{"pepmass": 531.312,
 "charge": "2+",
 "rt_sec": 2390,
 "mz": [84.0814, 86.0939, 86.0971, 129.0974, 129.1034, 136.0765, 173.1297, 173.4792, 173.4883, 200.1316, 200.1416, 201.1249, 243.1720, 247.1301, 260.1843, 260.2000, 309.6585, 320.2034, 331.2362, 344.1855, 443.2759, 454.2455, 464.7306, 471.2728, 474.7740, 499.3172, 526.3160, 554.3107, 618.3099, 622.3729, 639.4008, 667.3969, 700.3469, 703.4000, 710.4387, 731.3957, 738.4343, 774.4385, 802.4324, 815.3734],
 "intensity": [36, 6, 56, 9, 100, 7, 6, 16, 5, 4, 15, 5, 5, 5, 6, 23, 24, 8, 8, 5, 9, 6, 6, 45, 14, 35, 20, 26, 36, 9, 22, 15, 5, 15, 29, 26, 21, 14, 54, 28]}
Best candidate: RISNM[Oxidation]IAKL, 99%
PTMs: oxidation on M5
Theoretical neutral mass: 1060.6063 Da
Matched intensity: 58%
Protein: Checkpoint protein HUS1 (HUS1, O60921)
Precursor neutral mass: 1060.609 Da
Order not fixed by the main ion series: R1-N4, K8-L9
Marked peaks:
K-17 immonium: 84.08
L/I immonium: 86.10
y2-17: 243.17
y2: 260.20
b5^2: 309.66
y3: 331.24
a4: 443.28
b4-17: 454.25
b4: 471.27
parent-64^2: 499.32
b5-64: 554.31
b5: 618.31
b6-64: 667.40
a6: 703.40
b6: 731.40
b7-64: 738.43
a7: 774.44
b7: 802.43

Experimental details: Species: Homo sapiens. Sample details: run type: fraction series; strain: SK-N-MC expressing HLA-A*02:01; material: cells; health: Ewing sarcoma; treatment: interferon gamma; dose: 100 IU/mL; time: 24 h; extract: HLA class I peptides (bb7.2 immunoprecipitation); fraction: 2. A protease was not used on the sample before the peptides were measured. Fragmentation: HCD; instrument: Orbitrap Fusion.